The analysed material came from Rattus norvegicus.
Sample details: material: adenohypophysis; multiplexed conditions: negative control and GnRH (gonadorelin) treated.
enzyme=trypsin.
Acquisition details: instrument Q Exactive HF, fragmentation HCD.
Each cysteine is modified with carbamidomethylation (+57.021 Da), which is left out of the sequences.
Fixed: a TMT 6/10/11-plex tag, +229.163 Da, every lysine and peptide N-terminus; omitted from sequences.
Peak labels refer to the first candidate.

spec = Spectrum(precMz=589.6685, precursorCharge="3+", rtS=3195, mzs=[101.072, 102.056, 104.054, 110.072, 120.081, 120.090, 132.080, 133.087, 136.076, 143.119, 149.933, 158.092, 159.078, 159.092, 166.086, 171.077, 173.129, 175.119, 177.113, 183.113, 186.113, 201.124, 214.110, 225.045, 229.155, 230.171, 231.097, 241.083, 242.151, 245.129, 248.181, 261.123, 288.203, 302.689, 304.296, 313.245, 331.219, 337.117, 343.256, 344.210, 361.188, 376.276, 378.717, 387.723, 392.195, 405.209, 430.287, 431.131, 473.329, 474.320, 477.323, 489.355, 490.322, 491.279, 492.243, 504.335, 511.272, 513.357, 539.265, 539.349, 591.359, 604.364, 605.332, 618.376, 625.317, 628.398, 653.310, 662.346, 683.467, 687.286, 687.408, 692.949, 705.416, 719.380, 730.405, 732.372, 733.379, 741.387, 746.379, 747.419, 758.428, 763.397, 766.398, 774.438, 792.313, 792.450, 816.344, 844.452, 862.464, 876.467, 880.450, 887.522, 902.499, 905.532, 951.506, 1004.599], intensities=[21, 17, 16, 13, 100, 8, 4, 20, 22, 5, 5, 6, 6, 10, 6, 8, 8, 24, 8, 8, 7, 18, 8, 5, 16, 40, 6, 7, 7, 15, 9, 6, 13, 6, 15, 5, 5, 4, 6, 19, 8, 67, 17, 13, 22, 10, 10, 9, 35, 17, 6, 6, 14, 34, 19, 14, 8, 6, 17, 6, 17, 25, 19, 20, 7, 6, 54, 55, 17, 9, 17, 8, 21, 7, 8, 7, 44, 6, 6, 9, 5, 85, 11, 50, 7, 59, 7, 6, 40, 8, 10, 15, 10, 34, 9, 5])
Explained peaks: 175.119: y1 +R; 405.209: y3 +TE; 492.243: y4 +S; 605.332: y5 +L; 662.346: y6 +G; 763.397: y7 +T; 862.464: y8 +V; 344.210: b1 +N; 491.279: b2 +F; 604.364: b3 +L; 705.416: b4 +T; 792.450: b5 +S; 905.532: b6 +L; 1004.599: b7 +V; 158.092: y1-NH3; 746.379: y7-NH3; 844.452: y8-H2O; 687.408: b4-H2O; 774.438: b5-H2O; 887.522: b6-H2O; 159.078: int(TG); 173.129: int(SL-CO); 183.113: int(SL-H2O); 201.124: int(SL); 231.097: int(TE); 102.056: immonium E; 120.081: immonium F; 230.171: cleaved tag
Plausible peptides:
* NFLTSLVTGLSTER [firm, 99%]
PTMs: only the fixed ones
Monoisotopic mass: 1765.9777 Da
Precursor mass error: +3.4 ppm
Intensity explained: 47%
Bond coverage: 12 of 13
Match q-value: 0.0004
From protein: E3 ubiquitin-protein ligase listerin (Ltn1, F1M9Q3)
Protein positions: 415-428
Species: Rattus norvegicus
Measured neutral mass: 1765.984 Da
Order taken from the database: T12-E13